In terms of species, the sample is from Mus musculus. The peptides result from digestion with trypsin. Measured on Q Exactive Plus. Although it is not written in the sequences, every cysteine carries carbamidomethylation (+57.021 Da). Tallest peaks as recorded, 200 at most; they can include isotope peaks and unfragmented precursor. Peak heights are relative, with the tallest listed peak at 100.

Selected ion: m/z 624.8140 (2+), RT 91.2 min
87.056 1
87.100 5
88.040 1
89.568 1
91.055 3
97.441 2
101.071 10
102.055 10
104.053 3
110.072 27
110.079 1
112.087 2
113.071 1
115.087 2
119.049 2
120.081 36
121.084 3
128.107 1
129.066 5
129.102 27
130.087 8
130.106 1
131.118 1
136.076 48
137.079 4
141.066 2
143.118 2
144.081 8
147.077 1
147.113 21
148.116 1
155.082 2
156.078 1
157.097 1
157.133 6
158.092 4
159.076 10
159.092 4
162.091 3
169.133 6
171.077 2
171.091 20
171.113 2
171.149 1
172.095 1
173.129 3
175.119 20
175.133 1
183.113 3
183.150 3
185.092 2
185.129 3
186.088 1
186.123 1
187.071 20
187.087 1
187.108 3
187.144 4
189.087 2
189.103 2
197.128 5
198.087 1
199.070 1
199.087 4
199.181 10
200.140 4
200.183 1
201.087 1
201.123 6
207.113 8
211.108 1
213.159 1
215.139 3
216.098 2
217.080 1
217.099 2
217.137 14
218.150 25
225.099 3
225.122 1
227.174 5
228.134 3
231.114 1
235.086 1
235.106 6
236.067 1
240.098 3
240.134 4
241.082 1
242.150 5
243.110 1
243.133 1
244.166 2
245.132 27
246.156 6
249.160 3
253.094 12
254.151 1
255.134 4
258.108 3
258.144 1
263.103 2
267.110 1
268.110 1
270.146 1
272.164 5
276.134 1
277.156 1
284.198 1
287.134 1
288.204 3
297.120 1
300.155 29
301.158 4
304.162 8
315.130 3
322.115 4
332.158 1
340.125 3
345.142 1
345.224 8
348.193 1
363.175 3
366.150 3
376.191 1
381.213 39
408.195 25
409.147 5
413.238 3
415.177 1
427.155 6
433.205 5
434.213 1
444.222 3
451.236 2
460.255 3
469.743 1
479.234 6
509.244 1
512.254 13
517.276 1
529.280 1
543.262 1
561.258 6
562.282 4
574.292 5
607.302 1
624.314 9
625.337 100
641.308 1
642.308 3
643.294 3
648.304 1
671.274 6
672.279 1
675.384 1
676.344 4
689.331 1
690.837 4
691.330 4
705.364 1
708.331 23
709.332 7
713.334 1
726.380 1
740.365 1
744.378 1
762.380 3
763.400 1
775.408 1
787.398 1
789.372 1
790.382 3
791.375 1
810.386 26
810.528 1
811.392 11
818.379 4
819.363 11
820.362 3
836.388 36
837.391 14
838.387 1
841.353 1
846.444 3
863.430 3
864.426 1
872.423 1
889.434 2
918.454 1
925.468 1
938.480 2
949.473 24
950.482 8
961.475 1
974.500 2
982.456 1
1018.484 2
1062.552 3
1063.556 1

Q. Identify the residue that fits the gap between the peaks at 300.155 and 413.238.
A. The peaks are 113.083 apart, matching leucine or isoleucine (L/I) with residue mass 113.084.

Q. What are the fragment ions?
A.
- y1 +R, 175.119
- y2 +E, 304.162
- y3 +E, 433.205
- y4 +Q, 561.258
- y5 +F, 708.331
- y6 +Q, 836.388
- y7 +I, 949.473
- y8 +L, 1062.552
- b2 +DA, 187.071
- b3 +L, 300.155
- b4 +I, 413.238
- y1-NH3, 158.092
- y2-NH3, 287.134
- y6-H2O, 818.379
- y6-NH3, 819.363
- a1, 88.040
- a2, 159.076
- int. IQFQ, 517.276
- immonium Q, 101.071
- immonium E, 102.055
- immonium R-NH3, 112.087
- immonium F, 120.081
- immonium F M+1, 121.084
- b3 M+1, 301.158
- y3 M+1, 434.213
- y5 M+1, 709.332
- y6-NH3 M+1, 820.362
- y6 M+1, 837.391
- y6 M+2, 838.387
- y7 M+1, 950.482
- y8 M+1, 1063.556

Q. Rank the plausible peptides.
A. DALIQFQEER
Confidence: almost certain, 99%

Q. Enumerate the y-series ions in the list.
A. y1, y2, y3, y4, y5, y6, y7 and y8.

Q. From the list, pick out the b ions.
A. b2, b3 and b4.

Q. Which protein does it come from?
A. [F-actin]-monooxygenase MICAL1 (Mical1, Q8VDP3), residues 1032 to 1041.

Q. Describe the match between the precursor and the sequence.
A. Calculated m/z 624.8146 implies an error of -0.9 ppm.